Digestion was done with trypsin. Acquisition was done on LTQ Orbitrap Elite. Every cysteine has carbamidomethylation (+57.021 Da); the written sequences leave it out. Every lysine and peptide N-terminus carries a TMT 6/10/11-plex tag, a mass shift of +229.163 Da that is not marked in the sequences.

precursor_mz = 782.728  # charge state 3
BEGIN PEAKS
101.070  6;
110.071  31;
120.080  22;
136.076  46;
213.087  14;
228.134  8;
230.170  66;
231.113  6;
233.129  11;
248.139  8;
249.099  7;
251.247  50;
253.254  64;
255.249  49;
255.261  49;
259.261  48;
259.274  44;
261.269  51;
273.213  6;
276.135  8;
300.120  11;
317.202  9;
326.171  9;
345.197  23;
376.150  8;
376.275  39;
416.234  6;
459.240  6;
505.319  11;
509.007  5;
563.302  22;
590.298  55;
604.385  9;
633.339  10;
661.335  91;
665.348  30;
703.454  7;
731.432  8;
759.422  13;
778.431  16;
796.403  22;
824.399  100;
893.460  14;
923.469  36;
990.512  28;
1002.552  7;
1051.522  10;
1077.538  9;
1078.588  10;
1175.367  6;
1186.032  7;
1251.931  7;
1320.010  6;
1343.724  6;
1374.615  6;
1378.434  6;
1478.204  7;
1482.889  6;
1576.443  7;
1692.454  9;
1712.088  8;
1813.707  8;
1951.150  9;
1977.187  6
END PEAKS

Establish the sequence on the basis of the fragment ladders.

The precursor sits at m/z 782.728 with charge 3+, so the neutral mass is 2345.162 Da.

y ions in order from the C-terminus, measured from water plus a proton (19.018):
y1 376.275: +357.257 = K(+229.16)
y2 505.319: +129.044 = E
y3 665.348: +160.029 = C(+57.02)
y4 778.431: +113.083 = L/I
y5 893.460: +115.029 = D
y6 990.512: +97.052 = P
y7 1077.538: +87.026 = S
Final y -> MH+: 1268.63 = a gap, not read here

b series read N-terminus first; origin at a proton (1.007):
b1 317.202: +316.195 = S with the terminal +229.16
b(n) 590.298: +273.096 = possibly C(+57.02) + L/I, or S + W
b(n) 661.335: +71.037 = A
b(n) 824.399: +163.064 = Y
b(n) 923.469: +99.070 = V
b(n) 1051.522: +128.053 = Q

The complement of y 1077.538 lies 218.12 from b 1051.522: possibly A + F

Combined: S(273.096 Da)AYVQ(218.12 Da)SPDLCEK. These steps give only the mass of each gap. L is written for L/I.

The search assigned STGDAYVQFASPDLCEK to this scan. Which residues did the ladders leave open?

Gap 273.096 -> TGD (273.096)
Gap 218.12 -> FA (218.106)
Whole peptide: calculated 2345.162 Da, measured 2345.162.

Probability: 99%
Assignments: 376.28 = y1 +K, 505.32 = y2 +E, 665.35 = y3 +C, 778.43 = y4 +L, 893.46 = y5 +D, 990.51 = y6 +P, 1077.54 = y7 +S, 317.20 = b1 +S, 590.30 = b4 +TGD, 661.34 = b5 +A, 824.40 = b6 +Y, 923.47 = b7 +V, 1051.52 = b8 +Q, 633.34 = a5, 796.40 = a6, 300.12 = SPD internal, 326.17 = PDL internal, 101.07 = Imm-Q, 120.08 = Imm-F, 136.08 = Imm-Y, 230.17 = cleaved tag